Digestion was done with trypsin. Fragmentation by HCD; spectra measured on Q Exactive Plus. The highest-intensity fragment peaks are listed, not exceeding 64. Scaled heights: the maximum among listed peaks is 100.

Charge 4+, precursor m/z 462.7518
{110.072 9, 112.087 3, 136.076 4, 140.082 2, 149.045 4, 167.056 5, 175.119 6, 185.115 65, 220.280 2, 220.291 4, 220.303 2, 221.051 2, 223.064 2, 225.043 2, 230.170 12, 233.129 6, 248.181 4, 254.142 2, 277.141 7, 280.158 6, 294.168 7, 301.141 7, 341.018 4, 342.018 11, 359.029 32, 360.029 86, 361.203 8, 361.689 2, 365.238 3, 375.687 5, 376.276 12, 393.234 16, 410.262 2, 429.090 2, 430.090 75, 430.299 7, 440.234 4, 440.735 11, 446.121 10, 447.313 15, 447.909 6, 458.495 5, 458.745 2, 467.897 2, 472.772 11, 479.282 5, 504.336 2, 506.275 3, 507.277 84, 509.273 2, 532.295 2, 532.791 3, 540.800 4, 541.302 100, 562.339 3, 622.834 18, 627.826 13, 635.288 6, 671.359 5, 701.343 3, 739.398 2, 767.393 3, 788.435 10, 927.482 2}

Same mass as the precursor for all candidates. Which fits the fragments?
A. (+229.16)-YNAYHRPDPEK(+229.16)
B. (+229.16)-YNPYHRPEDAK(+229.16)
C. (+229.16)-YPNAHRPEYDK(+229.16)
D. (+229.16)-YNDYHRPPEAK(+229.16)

Answer: B

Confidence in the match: 0.99
Ion assignments: 376.276 [y1+], 447.313 [y2+], 562.339 [y3+], 788.435 [y5+], 472.772 [y6++], 541.302 [y7++], 361.203 [y7+++], 622.834 [y8++], 671.359 [y9++], 447.909 [y9+++], 393.234 [b1+], 507.277 [b2+], 767.393 [b4+], 701.343 [b9++], 467.897 [b9+++], 532.295 [y7-H2O++], 532.791 [y7-NH3++], 365.238 [a1+], 479.282 [a2+], 739.398 [a4+], 458.495 [prec-NH3++++], 294.168 [internal HR], 110.072 [imm H], 112.087 [imm R-NH3], 136.076 [imm Y], 230.170 [whole tag], 458.745 [prec-NH3++++ isotope]